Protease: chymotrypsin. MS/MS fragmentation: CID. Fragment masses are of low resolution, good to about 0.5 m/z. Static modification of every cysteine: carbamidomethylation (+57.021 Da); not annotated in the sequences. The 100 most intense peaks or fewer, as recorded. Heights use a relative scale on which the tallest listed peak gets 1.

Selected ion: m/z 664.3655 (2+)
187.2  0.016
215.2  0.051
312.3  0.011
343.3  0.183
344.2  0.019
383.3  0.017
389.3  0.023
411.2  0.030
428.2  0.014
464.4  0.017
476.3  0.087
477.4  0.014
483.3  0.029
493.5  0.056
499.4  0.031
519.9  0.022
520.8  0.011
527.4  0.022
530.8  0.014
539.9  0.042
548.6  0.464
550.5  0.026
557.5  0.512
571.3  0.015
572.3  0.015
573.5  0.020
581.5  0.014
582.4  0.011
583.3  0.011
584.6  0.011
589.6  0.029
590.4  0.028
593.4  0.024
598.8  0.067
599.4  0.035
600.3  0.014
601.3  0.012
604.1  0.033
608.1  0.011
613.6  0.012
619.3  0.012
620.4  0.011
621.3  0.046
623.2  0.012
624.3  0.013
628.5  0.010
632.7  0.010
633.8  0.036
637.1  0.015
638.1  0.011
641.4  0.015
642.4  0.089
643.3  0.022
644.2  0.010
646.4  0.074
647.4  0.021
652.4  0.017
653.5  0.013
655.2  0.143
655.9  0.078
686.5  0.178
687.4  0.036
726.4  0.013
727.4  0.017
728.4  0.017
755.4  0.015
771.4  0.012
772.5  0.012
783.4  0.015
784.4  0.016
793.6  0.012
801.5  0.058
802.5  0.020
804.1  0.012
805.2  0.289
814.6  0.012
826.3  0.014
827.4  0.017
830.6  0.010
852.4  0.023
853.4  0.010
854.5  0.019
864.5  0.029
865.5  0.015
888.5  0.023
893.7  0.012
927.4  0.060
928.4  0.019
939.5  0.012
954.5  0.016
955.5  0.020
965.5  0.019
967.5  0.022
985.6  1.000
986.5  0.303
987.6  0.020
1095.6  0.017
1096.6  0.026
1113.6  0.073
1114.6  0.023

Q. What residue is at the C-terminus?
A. Leucine or isoleucine (L/I)

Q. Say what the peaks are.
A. y3 at 389.3, y4 at 476.3, y6 at 686.5, y7 at 801.5, y8 at 888.5, y9 at 985.6, y10 at 1113.6, y10(2+) at 557.5, b3 at 343.3, b5 at 527.4, b6 at 642.4, b8 at 852.4, y9-H2O at 967.5, y10-NH3 at 1096.6, a5 at 499.4, b10(2+) or y10-H2O(2+) at 548.6, precursor-H2O(2+) at 655.2, y4 isotope at 477.4, b6 isotope at 643.3, y6 isotope at 687.4, y7 isotope at 802.5, b8 isotope at 853.4, y9 isotope at 986.5, y10 isotope at 1114.6

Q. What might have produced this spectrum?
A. TIQPSDPISRTL
Assignment confidence: 0.99

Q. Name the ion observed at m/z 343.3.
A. You are looking at b3 at m/z 343.3, which corresponds to the first 3 residues (TIQ), charge 1+.

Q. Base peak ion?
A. Identity of m/z 985.6: y9 - the last 9 residues (PSDPISRTL), charge 1+.

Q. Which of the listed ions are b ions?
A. b3, b5, b6 and b8.